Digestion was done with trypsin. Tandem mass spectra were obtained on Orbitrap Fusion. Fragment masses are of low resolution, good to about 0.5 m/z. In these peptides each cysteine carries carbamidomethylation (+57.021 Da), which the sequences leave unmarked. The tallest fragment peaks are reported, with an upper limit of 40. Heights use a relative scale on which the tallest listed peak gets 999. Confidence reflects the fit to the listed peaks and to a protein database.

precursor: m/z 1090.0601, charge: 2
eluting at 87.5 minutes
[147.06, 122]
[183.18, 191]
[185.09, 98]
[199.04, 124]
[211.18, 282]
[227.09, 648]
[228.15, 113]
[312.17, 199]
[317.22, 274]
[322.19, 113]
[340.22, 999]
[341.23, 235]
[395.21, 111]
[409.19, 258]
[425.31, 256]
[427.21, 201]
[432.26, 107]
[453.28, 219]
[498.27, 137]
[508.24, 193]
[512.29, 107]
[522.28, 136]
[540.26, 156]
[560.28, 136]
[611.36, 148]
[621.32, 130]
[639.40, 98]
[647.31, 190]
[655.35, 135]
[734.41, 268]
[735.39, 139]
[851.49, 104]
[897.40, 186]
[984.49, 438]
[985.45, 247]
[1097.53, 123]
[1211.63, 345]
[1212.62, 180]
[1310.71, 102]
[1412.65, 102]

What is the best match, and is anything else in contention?
LPELSVETVNISYSSGADGIK
Conf.: 0.99

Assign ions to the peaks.
y1 147.06, a2 183.18, b2 211.18, a3 312.17, y3 317.22, b3-H2O 322.19, b3 340.22, a4 425.31, y4 432.26, b4 453.28, a5 512.29, b5-H2O 522.28, b5 540.26, y6 560.28, a6 611.36, b6-H2O 621.32, b6 639.40, y7 647.31, y8 734.41, y8 isotope 735.39, b8-H2O 851.49, y9 897.40, y10 984.49, y10 isotope 985.45, y11 1097.53, y12 1211.63, y12 isotope 1212.62, y13 1310.71

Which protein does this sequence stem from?
Glycolipid-binding domain-containing protein (MSMEI_6164, I7FUL5), residues 152 to 172; number of other genes with the same peptide: 1.

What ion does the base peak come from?
m/z 340.22 is labelled b3, which refers to the first 3 residues (LPE), charge 1+.

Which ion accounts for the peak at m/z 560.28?
m/z 560.28 is identified as y6, representing the last 6 residues (GADGIK), charge 1+.